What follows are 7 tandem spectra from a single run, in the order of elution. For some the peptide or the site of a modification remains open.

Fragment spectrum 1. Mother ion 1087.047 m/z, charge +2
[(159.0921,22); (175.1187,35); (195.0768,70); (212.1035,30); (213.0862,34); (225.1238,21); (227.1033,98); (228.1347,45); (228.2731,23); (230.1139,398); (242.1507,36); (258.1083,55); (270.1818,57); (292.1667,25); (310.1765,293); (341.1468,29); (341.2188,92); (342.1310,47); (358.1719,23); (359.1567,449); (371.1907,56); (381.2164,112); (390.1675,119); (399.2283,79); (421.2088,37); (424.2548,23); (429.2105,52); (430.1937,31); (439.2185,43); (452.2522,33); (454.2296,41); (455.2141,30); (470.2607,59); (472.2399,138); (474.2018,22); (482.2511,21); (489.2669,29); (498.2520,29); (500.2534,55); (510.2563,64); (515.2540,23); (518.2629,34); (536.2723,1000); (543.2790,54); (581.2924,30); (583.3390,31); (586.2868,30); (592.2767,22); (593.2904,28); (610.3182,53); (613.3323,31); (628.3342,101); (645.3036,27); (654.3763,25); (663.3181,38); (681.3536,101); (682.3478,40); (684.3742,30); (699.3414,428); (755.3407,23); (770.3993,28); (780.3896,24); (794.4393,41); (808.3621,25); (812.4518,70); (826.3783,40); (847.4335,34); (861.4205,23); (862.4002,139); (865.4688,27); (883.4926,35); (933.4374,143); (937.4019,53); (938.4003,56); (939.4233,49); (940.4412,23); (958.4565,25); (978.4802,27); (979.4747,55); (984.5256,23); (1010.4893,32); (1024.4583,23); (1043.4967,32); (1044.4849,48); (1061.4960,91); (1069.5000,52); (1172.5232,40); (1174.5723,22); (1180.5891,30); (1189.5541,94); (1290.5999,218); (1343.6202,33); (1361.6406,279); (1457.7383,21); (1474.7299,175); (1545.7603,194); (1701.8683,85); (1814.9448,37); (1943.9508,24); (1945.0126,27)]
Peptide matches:
- TQELK(fo)ALATQQAYYPEYK (0.90)
Peaks accounted for: y4 (536.2723) | b3 (359.1567) | y5 (699.3414) | b2 (230.1139) | y2 (310.1765) | y11 (1361.6406) | y10 (1290.5999) | y13 (1545.7603) | y7 (933.4374) | y6 (862.4002) | b4 (472.2399) | int YPE (390.1675) | b6-18 (681.3536) | b5 (628.3342) | int PE (227.1033) | y9 (1189.5541) | int LK(fo)A (341.2188) | y8 (1061.4960) | b7 (812.4518) | int ELK(fo)A (470.2607) | int LK(fo) (270.1818) | int QEL (371.1907) | int QE (258.1083) | b5-18 (610.3182) | int ATQQ (429.2105) | b3-17 (342.1310) | int K(fo)A (228.1347) | y3 (439.2185) | b4-18 (454.2296) | b7-18 (794.4393) | b6-17 (682.3478) | y9-17 (1172.5232) | y3-18 (421.2088) | y15 (1814.9448) | b8 (883.4926) | b2-17 (213.0862) | y4-18 (518.2629) | y11-18 (1343.6202) | b4-17 (455.2141) | b2-18 (212.1035) | b3-18 (341.1468) | y2-18 (292.1667) | int TQQ (358.1719) | b13-17 (1457.7383)

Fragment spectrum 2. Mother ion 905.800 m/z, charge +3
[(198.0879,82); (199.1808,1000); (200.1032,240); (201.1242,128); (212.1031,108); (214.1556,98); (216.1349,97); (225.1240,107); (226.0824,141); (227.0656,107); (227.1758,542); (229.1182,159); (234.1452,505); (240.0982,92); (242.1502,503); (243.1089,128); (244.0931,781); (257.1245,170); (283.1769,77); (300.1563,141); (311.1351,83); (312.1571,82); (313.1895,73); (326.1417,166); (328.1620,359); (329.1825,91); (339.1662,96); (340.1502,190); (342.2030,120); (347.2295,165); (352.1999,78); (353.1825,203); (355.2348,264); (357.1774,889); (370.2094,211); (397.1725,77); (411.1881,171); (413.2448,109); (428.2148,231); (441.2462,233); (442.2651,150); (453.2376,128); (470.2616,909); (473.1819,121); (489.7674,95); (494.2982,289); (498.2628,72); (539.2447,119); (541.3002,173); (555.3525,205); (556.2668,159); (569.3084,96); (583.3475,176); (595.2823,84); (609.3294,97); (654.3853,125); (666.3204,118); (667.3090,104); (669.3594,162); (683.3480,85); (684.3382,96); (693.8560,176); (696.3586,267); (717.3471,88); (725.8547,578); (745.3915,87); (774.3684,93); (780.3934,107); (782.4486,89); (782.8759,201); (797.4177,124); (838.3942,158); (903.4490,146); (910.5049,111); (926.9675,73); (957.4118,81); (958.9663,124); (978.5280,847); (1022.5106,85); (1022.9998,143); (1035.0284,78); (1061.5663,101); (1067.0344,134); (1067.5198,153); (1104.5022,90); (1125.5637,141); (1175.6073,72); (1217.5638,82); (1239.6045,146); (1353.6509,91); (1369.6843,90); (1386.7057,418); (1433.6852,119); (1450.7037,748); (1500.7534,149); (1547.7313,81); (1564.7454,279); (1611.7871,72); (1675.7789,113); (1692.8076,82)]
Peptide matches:
- ILQDIAQQLQNPNNM(ox)PK(cam)SDFLSK (0.75)
Peaks accounted for: a2 (199.1808) | b4 (470.2616) | int LQD (357.1774) | y8 (978.5280) | int QD (244.0931) | y12 (1450.7037) | y12^2+ (725.8547) | b2 (227.1758) | y2 (234.1452) | int LQ (242.1502) | y12-64 (1386.7057) | int AQQ (328.1620) | y4 (494.2982) | y13 (1564.7454) | y6 (696.3586) | b3 (355.2348) | int AQ (200.1032) | int IAQQ (441.2462) | int QDIA (428.2148) | int QQL (370.2094) | a5 (555.3525) | y13^2+ (782.8759) | y12-64^2+ (693.8560) | b5 (583.3475) | int QQ (257.1245) | y3 (347.2295) | int DI (229.1182) | y14-17^2+ (838.3942) | a4 (442.2651) | y13-64 (1500.7534) | y10 (1239.6045) | y15^2+ (903.4490) | y17-17^2+ (1022.9998) | y9 (1125.5637) | int DIA (300.1563) | y18^2+ (1067.0344) | int QN (243.1089) | b4-17 (453.2376) | int LS (201.1242) | b6 (654.3853) | y16-17^2+ (958.9663) | int PNNM(ox) (473.1819) | y12-17 (1433.6852) | y14-17 (1675.7789) | b8 (910.5049) | int NP (212.1031) | y9-64 (1061.5663) | int LQ-28 (214.1556) | y2-18 (216.1349) | y5 (609.3294) | y8^2+ (489.7674) | y13-17^2+ (774.3684) | y11 (1353.6509) | b7 (782.4486) | y12-17^2+ (717.3471) | int PK(cam)SDFL (745.3915) | y17-18^2+ (1022.5106) | y14 (1692.8076) | y13-17 (1547.7313) | y18-64^2+ (1035.0284) | int PK(cam) (283.1769) | int IAQ (313.1895) | y10-64 (1175.6073)

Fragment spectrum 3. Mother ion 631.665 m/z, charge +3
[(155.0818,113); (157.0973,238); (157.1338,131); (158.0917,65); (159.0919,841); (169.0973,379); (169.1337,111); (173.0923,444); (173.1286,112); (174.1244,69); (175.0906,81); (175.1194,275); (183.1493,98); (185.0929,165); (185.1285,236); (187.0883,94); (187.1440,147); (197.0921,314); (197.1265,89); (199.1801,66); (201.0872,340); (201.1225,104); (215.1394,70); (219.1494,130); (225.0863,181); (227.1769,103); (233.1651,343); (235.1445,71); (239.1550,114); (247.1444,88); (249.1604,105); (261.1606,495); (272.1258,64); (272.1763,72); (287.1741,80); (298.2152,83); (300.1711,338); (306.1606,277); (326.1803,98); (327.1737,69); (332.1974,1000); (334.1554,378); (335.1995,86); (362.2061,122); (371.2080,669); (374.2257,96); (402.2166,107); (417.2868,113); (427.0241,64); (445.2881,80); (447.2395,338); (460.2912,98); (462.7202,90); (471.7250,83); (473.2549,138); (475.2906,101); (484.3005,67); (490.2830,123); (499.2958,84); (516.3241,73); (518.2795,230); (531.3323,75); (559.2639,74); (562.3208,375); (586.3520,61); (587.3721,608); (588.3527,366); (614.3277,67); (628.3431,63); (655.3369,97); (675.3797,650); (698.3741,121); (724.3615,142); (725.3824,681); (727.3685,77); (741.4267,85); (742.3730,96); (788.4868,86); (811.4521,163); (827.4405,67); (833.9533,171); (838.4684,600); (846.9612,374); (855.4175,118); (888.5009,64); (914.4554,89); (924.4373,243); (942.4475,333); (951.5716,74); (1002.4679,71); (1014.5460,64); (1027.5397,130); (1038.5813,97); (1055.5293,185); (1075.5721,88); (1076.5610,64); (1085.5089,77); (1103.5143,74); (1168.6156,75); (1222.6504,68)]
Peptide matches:
- SPIFSHFGETISGAATIR isolated at M+2 (0.90)
Peaks accounted for: y7 (675.3797) | y6 (588.3527) | y1 (175.1194) | a2 (157.0973) | b2 (185.0929) | b8-18 (855.4175) | y4 (460.2912) | y11 (1075.5721) | b10-18 (1085.5089) | y5 (531.3323) | b10 (1103.5143) | b9 (1002.4679) | y12 (1222.6504) | y1-17 (158.0917)

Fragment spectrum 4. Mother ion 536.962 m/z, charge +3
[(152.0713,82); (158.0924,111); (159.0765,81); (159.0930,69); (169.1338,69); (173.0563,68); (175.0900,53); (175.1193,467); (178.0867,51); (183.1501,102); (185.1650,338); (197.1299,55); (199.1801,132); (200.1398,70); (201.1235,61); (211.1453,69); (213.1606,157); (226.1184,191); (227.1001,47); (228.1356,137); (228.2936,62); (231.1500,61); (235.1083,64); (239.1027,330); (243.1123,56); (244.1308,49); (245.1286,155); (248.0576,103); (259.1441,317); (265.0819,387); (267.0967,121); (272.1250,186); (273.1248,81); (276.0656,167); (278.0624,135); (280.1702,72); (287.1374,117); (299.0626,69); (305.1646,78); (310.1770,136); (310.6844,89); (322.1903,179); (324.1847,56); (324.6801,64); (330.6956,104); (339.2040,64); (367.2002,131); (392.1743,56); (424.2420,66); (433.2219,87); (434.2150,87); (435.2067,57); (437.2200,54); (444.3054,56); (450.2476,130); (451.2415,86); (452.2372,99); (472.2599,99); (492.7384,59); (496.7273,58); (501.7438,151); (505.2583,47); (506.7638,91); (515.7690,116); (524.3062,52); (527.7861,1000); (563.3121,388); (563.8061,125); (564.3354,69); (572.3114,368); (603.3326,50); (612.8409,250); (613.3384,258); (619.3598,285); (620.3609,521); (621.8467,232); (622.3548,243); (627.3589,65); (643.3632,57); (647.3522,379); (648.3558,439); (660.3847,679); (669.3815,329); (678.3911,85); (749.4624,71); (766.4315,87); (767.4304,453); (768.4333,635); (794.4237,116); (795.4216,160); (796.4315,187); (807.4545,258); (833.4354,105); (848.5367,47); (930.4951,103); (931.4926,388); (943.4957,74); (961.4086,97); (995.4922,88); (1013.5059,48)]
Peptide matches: no reliable match

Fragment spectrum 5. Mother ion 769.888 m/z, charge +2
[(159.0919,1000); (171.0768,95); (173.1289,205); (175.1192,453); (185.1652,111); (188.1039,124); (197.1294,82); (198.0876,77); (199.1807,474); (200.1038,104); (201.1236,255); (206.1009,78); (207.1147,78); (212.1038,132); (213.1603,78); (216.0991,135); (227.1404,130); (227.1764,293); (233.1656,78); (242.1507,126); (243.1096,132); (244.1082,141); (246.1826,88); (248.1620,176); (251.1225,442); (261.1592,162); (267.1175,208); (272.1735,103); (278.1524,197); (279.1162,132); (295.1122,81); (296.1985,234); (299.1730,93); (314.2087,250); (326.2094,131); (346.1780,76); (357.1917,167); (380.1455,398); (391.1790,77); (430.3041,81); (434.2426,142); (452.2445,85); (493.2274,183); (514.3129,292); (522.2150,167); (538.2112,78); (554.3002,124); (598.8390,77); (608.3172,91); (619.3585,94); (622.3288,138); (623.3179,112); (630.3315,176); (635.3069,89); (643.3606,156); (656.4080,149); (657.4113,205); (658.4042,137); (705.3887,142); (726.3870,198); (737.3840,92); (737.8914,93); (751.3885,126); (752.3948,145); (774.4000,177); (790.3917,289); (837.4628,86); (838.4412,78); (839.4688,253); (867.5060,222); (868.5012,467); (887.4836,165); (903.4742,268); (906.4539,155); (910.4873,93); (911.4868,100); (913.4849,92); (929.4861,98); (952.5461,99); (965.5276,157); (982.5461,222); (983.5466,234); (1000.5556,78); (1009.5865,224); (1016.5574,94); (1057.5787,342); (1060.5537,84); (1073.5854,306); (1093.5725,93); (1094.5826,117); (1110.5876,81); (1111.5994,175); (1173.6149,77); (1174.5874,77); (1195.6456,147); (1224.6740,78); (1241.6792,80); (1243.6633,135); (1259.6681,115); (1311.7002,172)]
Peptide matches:
- MFWGLIM(ox)EPNKR isolated at M+1 (0.99)
Peaks accounted for: immonium W (159.0919) | y1 (175.1192) | a2 (251.1225) | y9 (1073.5854) | y4 (514.3129) | y6 (790.3917) | y7 (903.4742) | y9-64 (1009.5865) | y10^2+ (630.3315) | b4 (522.2150) | int WGL (357.1917) | y5 (643.3606) | b2 (279.1162) | y10 (1259.6681) | y8 (1016.5574) | b5 (635.3069) | y7^2+ (452.2445) | int FWG (391.1790)

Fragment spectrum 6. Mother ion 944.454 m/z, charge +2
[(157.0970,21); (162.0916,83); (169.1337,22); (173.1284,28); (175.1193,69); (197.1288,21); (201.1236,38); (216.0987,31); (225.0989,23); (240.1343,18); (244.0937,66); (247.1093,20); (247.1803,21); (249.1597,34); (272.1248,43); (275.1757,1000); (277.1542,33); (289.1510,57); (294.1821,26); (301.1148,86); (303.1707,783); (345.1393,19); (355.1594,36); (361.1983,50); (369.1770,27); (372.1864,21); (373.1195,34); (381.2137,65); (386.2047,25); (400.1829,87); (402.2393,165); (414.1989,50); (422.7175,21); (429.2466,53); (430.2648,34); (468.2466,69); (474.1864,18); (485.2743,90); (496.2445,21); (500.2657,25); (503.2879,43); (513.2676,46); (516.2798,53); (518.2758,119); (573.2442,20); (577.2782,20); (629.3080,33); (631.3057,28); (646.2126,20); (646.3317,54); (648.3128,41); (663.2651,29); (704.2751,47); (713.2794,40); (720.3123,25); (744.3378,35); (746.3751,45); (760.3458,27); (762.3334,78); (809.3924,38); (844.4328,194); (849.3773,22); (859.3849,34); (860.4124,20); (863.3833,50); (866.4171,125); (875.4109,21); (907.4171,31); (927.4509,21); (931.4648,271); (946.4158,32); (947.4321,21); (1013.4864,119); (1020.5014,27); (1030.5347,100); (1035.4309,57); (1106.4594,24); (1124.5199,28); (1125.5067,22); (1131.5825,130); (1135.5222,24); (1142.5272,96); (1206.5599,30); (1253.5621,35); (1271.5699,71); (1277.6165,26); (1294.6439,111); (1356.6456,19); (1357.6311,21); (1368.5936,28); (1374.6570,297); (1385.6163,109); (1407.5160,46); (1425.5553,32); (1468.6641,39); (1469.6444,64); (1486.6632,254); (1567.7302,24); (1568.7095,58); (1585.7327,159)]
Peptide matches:
- (+26)-YLVTNEEFGYQHSFK (0.85)
Peaks accounted for: a2 (275.1757) | b2 (303.1707) | y12 (1486.6632) | b3 (402.2393) | y13 (1585.7327) | y7 (866.4171) | y8 (1013.4864) | y4 (518.2758) | y11 (1385.6163) | y9 (1142.5272) | b4-18 (485.2743) | a1 (162.0916) | y10 (1271.5699) | int NE (244.0937) | y3 (381.2137) | y12-17 (1469.6444) | y13-17 (1568.7095) | y5 (646.3317) | b6 (746.3751) | b4 (503.2879) | y12-18 (1468.6641) | y6 (809.3924) | int VT (201.1236) | y10-18 (1253.5621) | y2-17 (277.1542) | y5-17 (629.3080) | int TN (216.0987) | y9-18 (1124.5199) | y11-17 (1368.5936) | int VT-28 (173.1284) | y2 (294.1821) | y4-18 (500.2657) | y13-18 (1567.7302) | int HS (225.0989) | y9-17 (1125.5067) | b7 (875.4109) | int TNE (345.1393) | int TNEE (474.1864)

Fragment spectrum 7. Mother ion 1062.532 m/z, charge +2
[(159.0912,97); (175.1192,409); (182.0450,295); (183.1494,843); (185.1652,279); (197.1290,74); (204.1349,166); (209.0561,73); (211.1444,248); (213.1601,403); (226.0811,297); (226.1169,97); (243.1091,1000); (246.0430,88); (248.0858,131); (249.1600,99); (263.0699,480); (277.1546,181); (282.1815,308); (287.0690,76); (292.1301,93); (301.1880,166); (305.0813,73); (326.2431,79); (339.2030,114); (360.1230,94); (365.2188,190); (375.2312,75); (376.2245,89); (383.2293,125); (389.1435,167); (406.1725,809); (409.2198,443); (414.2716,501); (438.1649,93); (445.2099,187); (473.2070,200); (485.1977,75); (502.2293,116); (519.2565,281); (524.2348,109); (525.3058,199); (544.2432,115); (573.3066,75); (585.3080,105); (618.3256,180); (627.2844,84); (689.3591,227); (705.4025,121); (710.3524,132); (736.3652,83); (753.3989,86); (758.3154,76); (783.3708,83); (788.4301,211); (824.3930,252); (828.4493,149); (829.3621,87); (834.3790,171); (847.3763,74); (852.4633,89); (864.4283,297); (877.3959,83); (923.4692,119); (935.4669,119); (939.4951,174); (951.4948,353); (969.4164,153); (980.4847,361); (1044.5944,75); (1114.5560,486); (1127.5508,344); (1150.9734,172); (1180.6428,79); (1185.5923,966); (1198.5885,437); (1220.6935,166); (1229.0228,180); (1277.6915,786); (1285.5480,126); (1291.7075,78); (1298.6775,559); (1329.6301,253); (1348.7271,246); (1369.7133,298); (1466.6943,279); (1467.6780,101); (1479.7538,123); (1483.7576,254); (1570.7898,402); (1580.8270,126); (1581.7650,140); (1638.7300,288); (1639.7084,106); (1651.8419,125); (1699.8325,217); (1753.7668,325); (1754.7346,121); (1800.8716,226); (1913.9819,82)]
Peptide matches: not identified

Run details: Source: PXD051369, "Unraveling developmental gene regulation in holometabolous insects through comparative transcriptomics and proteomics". The sample derives from Bombyx mori. Sample conditions: material: whole animal; time: egg, freshly laid (white); stage: egg. The enzyme used for digestion was trypsin. Precursors were fragmented using HCD; instrument: Orbitrap Exploris 480.